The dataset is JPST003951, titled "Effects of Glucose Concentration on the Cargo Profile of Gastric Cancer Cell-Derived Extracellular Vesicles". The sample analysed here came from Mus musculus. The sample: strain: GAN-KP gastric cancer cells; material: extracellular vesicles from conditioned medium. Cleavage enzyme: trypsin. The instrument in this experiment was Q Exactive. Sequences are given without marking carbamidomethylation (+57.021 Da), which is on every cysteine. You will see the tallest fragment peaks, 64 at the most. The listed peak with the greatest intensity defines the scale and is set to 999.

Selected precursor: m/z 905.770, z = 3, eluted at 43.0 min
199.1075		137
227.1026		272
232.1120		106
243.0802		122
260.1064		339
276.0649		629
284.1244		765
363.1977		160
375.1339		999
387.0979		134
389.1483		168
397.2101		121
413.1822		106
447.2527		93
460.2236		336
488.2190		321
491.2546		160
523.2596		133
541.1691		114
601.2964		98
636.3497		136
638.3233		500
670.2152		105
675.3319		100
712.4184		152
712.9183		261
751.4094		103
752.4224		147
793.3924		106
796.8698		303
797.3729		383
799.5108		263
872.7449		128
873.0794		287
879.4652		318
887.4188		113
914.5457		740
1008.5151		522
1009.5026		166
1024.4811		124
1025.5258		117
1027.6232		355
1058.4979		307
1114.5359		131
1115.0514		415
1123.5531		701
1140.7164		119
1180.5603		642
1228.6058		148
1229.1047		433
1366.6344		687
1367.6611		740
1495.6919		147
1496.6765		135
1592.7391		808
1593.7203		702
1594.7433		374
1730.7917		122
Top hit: VCDILKQEHPEWGDEQLFQTSR - firm
PTMs: only the fixed ones; Molecular formula: C118H179N33O39S; Share of listed intensity explained: 57%; Bond coverage: 16 of 21; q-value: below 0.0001; Protein match: Prostaglandin G/H synthase 2 (Ptgs2, Q05769); Observed mass: 2714.288 Da
Matched peaks: 199.1075: int. PE-CO, 227.1026: int. PE, 232.1120: a2, 260.1064: b2, 276.0649: int. CD, 363.1977: y3, 375.1339: b3, 389.1483: int. CDI, 413.1822: int. PEW, 460.2236: a4, 488.2190: b4, 491.2546: y4, 523.2596: int. KQEH, 601.2964: b5, 638.3233: y5, 675.3319: b11²⁺, 751.4094: y6, 796.8698: b13²⁺, 797.3729: b13²⁺+i, 872.7449: y21³⁺, 873.0794: y21³⁺+i, 879.4652: y7, 1008.5151: y8, 1114.5359: y18²⁺, 1123.5531: b9, 1180.5603: y10, 1228.6058: y20²⁺, 1366.6344: y11, 1495.6919: y12, 1592.7391: b13